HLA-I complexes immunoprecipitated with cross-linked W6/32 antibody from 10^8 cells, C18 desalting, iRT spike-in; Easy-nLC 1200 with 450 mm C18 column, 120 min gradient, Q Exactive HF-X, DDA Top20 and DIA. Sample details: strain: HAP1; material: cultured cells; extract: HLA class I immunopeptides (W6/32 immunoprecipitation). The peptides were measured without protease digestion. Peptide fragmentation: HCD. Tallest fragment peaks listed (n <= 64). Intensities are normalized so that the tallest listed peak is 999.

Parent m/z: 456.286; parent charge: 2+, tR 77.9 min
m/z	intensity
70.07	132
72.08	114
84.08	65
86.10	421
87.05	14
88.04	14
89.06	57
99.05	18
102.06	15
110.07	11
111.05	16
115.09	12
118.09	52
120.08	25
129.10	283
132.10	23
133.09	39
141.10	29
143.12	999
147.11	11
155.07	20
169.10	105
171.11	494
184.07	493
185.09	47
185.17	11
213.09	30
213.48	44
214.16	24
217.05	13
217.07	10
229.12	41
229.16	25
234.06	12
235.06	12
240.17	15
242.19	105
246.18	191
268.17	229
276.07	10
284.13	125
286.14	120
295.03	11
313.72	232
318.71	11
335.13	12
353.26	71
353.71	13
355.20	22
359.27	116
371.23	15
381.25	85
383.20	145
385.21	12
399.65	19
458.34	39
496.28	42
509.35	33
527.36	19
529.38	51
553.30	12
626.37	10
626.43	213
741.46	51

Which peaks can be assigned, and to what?
  118.09 y1 +V
  246.18 y2 +K
  359.27 y3 +I
  458.34 y4 +V
  529.38 y5 +A
  626.43 y6 +P
  313.72 y6++
  741.46 y7 +D
  371.23 y7++
  171.11 b2 +GL
  286.14 b3 +D
  383.20 b4 +P
  553.30 b6 +AV
  229.16 y2-NH3
  143.12 a2
  355.20 a4
  141.10 internal PA-CO
  169.10 internal PA
  185.09 internal DP-CO
  213.09 internal DP
  229.12 internal LD
  242.19 internal IK
  268.17 internal PAV
  284.13 internal DPA
  381.25 internal PAVI
  509.35 internal PAVIK
  70.07 immonium P
  72.08 immonium V
  84.08 immonium K-NH3
  86.10 immonium L/I
  88.04 immonium D

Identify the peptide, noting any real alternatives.
GLDPAVIKV (secure)

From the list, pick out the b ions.
b2, b3, b4 and b6.

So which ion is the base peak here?
The signal at m/z 143.12 is annotated a2: the first 2 residues (GL), charge 1+, minus CO.